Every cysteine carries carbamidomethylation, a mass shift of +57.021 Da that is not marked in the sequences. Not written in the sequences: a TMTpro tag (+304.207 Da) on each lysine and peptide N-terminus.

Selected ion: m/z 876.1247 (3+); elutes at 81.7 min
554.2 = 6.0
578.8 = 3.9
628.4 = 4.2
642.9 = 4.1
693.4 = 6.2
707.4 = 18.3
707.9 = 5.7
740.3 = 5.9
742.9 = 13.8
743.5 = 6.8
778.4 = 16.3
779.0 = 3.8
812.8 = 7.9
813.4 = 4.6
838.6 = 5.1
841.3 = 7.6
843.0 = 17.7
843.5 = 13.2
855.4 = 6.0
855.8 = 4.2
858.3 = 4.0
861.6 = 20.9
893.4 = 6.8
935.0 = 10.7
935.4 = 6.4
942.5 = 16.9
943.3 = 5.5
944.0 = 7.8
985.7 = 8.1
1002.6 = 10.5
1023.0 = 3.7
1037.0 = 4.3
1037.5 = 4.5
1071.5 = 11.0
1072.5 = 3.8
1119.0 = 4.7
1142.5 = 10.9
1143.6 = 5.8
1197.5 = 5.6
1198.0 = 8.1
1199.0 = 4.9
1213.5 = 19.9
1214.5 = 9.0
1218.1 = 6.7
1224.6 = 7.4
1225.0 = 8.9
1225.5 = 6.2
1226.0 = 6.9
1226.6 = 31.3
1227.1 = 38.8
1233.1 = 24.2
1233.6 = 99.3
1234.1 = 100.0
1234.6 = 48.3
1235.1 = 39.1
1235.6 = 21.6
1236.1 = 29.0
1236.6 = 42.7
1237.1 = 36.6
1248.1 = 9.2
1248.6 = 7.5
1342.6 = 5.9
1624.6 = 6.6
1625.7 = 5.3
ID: ALRPLFPGQEAAETTWYTDR (0.99)
Elemental formula: C113[13C]7H181N29[15N]2O35
Calculated monoisotopic mass: 2625.3512 Da
Precursor mass error: +0.4 ppm
Share of listed intensity explained: 31%
Cleavages seen: 11 of 19
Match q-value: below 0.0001
Precursor neutral mass: 2625.352 Da
Annotated peaks: 554.2 (y4), 740.3 (y5), 841.3 (y6), 942.5 (y7), 1071.5 (y8), 1142.5 (y9), 1213.5 (y10), 1342.6 (y11), 1624.6 (y14), 812.8 (y14(2+)), 1002.6 (b6), 578.8 (b8(2+)), 642.9 (b9(2+)), 707.4 (b10(2+)), 742.9 (b11(2+)), 778.4 (b12(2+)), 843.0 (b13(2+)), 893.4 (b14(2+)), 944.0 (b15(2+)), 1037.0 (b16(2+)), 1227.1 (b19(2+)), 628.4 (b3-17), 838.6 (b5-17), 985.7 (b6-17), 943.3 (y7 isotope), 1072.5 (y8 isotope), 1143.6 (y9 isotope), 1214.5 (y10 isotope), 1625.7 (y14 isotope)

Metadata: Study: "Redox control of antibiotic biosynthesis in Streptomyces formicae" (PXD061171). Organism: Streptomyces formicae. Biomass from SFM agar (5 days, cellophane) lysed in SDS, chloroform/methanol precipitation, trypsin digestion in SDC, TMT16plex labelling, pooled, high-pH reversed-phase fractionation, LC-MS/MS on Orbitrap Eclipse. Conditions of this sample: material: whole-cell biomass; medium: SFM agar; time: 5 days growth. enzyme=trypsin. Instrument: Orbitrap Eclipse, CID. The fragment scans are low resolution (about ±0.5 m/z).